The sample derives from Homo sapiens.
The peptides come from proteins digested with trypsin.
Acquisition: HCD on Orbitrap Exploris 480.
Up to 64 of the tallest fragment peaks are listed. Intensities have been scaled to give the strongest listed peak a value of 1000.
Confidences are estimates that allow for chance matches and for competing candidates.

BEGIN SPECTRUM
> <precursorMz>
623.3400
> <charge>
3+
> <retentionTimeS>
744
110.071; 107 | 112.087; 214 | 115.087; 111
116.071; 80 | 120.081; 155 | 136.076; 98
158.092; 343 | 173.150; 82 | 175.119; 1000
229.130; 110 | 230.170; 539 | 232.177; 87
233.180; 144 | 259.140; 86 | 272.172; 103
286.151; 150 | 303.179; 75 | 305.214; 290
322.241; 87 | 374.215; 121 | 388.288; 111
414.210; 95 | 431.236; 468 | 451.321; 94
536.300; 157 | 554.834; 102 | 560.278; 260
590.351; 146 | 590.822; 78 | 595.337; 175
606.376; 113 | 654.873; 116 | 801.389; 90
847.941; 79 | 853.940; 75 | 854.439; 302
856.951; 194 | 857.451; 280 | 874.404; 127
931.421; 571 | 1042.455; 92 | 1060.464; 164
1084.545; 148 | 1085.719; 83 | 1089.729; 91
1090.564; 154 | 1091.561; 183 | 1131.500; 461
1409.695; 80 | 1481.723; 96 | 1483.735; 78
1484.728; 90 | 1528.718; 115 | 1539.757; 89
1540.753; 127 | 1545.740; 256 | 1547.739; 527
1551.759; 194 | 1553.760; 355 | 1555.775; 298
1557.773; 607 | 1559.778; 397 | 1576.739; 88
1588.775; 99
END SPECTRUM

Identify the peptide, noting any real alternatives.
(+304.21)-K(+304.21)AEGGGAEEGAGAR, probability 0.99

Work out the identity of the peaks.
112.087 (immonium R-NH3); 158.092 (y1-NH3); 175.119 (y1); 229.130 (y2-NH3); 286.151 (y3-NH3); 303.179 (y3); 305.214 (tag ion); 374.215 (y4); 414.210 (y5-NH3); 431.236 (y5); 554.834 (b6^2+); 560.278 (y6); 590.351 (b7^2+); 654.873 (b8^2+); 874.404 (y10); 931.421 (y11); 1042.455 (y12-H2O); 1060.464 (y12); 1131.500 (y13)